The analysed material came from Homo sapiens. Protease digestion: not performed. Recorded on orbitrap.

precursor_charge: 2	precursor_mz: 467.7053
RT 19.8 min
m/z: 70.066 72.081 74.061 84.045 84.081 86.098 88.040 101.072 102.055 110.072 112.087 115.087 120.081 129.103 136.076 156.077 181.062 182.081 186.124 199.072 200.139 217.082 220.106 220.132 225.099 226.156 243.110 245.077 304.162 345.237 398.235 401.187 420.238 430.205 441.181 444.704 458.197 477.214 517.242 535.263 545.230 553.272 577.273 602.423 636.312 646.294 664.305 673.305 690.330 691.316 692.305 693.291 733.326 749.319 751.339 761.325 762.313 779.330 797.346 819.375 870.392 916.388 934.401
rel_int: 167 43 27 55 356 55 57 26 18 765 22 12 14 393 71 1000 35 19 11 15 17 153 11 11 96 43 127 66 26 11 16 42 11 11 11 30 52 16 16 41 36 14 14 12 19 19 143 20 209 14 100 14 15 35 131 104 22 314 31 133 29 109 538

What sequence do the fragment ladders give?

The 2+ precursor ion, m/z 467.7053, has neutral mass 933.396 Da.

y ions: C-terminus first, starting mass water plus a proton (19.018):
y1 156.077: +137.059 = H
y2 243.110: +87.033 = S
y4 477.214: +234.104 = a gap that may be A + Y, or F + S, or H + P (this step gives no order)
y6 690.330: +213.116 = a gap that may be G + R, or N + V (this step gives no order)
y7 819.375: +129.045 = E
From: last y ion; to: whole peptide (MH+); difference: 115.03 = D

Take a proton (1.007) as the start and read the b series from the N-terminus:
b2 245.077: +244.070 = a gap that may be D + E, or M(+15.99) + P (this step gives no order)
b4 458.197: +213.120 = a gap that may be G + R, or N + V (this step gives no order)
b5 545.230: +87.033 = S
b6 692.305: +147.075 = F
b7 779.330: +87.025 = S
Going from the last b ion to the whole peptide (MH+ minus water): 137.06 = H

Combined: DE<gap 213.120>SFSH. These steps give only the mass of each gap.

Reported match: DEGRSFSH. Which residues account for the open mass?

Gap 213.120 -> GR (213.123)
The peptide's calculated mass is 933.394 Da.

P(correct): 99%
Fragment matches: [(156.077, "y1"), (110.072, "Imm-H"), (934.401, "precursor"), (779.330, "b7"), (690.330, "y6"), (217.082, "a2"), (664.305, "a6"), (819.375, "y7"), (751.339, "a7"), (243.110, "y2"), (761.325, "b7-H2O"), (692.305, "b6"), (225.099, "y2-H2O"), (245.077, "b2"), (88.040, "a1"), (84.045, "Imm-E-H2O"), (458.197, "b4"), (401.187, "y7-H2O++"), (545.230, "b5"), (762.313, "b7-NH3"), (112.087, "Imm-R-NH3"), (673.305, "y6-NH3"), (102.055, "Imm-E"), (477.214, "y4"), (120.081, "Imm-F"), (430.205, "a4"), (441.181, "b4-NH3")]